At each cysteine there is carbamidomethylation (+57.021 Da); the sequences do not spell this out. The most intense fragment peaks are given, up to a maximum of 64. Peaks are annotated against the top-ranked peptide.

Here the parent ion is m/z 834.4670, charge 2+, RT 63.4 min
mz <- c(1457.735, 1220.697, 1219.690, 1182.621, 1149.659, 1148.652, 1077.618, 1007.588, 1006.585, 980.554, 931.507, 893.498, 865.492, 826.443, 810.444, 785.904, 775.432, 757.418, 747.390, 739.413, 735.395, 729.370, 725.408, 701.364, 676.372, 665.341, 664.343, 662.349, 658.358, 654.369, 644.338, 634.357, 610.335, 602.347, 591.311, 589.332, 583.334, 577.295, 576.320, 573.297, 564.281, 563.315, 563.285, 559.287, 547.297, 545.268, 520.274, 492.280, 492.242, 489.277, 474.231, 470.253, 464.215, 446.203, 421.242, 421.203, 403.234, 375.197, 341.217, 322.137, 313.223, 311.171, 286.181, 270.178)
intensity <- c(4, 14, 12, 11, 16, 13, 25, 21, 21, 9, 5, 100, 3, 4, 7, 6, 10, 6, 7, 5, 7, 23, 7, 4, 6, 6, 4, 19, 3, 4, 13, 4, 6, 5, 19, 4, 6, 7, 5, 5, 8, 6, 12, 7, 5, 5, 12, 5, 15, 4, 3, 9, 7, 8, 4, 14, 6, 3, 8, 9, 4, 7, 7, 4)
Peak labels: PAAA internal 311.17, SYA internal 322.14, y(3) 470.25, a(5) 492.28, b(5) 520.27, a(6) 563.32, b(6)-H2O 573.30, y(4) 583.33, b(6) 591.31, PAAALW internal 610.34, a(7) 634.36, b(7)-H2O 644.34, y(5) 654.37, b(7) 662.35, y(6) 725.41, y(14)^2+ 735.40, b(8)-H2O 757.42, b(8) 775.43, y(8) 893.50, y(9) 1006.59, y(9) isotope 1007.59, y(10) 1077.62, y(11) 1148.65, y(11) isotope 1149.66, y(12) 1219.69, y(12) isotope 1220.70
Suggested sequence: VVSYAAALPAAALWHK
Conf.: high, 99%
Could also be: nothing close
Matched intensity: 60%; Cleavages seen: 10 of 15; Protein match: Antigen peptide transporter 1 (TAP1, Q03518); Observed mass: 1666.919 Da; Peptide ends: one end was not made by the enzyme

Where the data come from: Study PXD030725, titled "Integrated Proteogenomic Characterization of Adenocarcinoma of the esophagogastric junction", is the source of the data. Taxon: Homo sapiens. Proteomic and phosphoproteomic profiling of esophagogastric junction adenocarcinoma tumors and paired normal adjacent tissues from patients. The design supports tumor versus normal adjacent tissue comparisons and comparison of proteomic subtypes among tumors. The protein sample was treated with trypsin for digestion. Instrument used: autoflex.